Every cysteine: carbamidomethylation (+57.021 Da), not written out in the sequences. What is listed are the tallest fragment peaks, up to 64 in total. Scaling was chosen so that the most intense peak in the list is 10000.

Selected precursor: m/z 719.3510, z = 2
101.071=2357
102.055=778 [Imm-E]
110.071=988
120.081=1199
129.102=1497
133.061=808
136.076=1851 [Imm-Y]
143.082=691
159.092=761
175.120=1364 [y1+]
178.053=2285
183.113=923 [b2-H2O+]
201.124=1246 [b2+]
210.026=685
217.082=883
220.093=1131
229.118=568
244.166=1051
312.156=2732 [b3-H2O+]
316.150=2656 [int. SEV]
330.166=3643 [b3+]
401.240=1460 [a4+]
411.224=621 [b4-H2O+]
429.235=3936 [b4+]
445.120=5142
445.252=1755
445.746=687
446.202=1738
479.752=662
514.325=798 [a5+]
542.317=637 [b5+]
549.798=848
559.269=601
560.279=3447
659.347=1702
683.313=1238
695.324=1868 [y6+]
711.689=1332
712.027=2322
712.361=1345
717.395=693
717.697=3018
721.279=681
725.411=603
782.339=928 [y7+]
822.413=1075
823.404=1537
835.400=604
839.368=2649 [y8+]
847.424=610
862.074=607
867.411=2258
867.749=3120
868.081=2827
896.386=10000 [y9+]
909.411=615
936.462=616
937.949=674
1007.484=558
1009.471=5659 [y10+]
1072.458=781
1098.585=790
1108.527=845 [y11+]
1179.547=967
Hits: {"ISEVLGGSGYNADR": "99%"}
Mods: none | Formula: C60H96N18O23 | Calculated mass: 1436.6896 Da | Precursor mass error: -1.5 ppm | Explained intensity: 42% | Backbone bonds with an ion: 8 of 13 | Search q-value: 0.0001 | Observed mass: 1436.687 Da | Residues whose order the peaks leave open: I1-S2, G9-D13

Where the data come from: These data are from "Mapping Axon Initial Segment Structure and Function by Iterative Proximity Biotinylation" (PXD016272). The sample derives from Rattus norvegicus. The study maps the proteome of the neuronal axon initial segment by proximity biotinylation in cultured rat hippocampal neurons. BirA* was fused to NF186, Ndel1 or Trim46 to target membrane, cytosolic and microtubule compartments, with a non-targeted mutant (NF186 lacking FIGQY) or a reversed fusion orientation as comparison. Biotinylated proteins were captured on streptavidin and quantified by spectral counts. The sample: strain: Sprague-Dawley; material: primary hippocampal neurons; extract: streptavidin pull-down of biotinylated proteins. Enzyme used for proteolysis: trypsin. Fragmentation by HCD.